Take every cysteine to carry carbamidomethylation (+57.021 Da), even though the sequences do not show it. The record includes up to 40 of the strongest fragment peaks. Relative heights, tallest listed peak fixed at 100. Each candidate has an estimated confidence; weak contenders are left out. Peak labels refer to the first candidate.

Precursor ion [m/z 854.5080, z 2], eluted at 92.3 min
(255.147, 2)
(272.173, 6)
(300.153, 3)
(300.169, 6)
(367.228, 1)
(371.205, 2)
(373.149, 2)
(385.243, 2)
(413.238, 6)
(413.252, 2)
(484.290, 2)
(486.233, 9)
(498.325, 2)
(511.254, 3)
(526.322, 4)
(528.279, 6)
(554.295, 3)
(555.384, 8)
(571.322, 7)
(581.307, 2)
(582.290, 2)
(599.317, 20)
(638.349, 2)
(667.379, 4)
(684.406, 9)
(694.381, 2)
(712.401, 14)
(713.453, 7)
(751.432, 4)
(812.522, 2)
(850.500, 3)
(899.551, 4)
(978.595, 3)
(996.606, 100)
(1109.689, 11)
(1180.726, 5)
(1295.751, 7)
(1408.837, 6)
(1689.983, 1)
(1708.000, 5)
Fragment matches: 555.38 = y5+, 713.45 = y7+ +GT, 812.52 = y8+ +V, 899.55 = y9+ +S, 996.61 = y10+ +P, 1109.69 = y11+ +L, 1180.73 = y12+ +A, 1295.75 = y13+ +D, 1408.84 = y14+ +L, 300.17 = b2+ +WL, 413.25 = b3+ +L, 528.28 = b4+ +D, 599.32 = b5+ +A, 712.40 = b6+ +L, 978.60 = y10-H2O+, 581.31 = b5-H2O+, 272.17 = a2+, 571.32 = a5+, 684.41 = a6+, 1708.00 = parent+, 300.15 = int(LDA), 413.24 = int(LLDA)
Peptide matches:
#1 WLLDALPSVGTPVIVK (about even)
#2 WILDALPSVGTPVIVK (about even)
Mass alone cannot separate the I and L versions.

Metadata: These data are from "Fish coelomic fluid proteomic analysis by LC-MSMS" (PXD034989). Whole fluids stacked on NuPAGE gel and in-gel trypsin digested; HPLC fractions digested in solution. nanoLC on Aurora C18 column with 120 min (fluids) or 40 min (fractions) gradient, timsTOF Pro PASEF DDA. Digest: trypsin. Analysis was carried out on timsTOF Pro.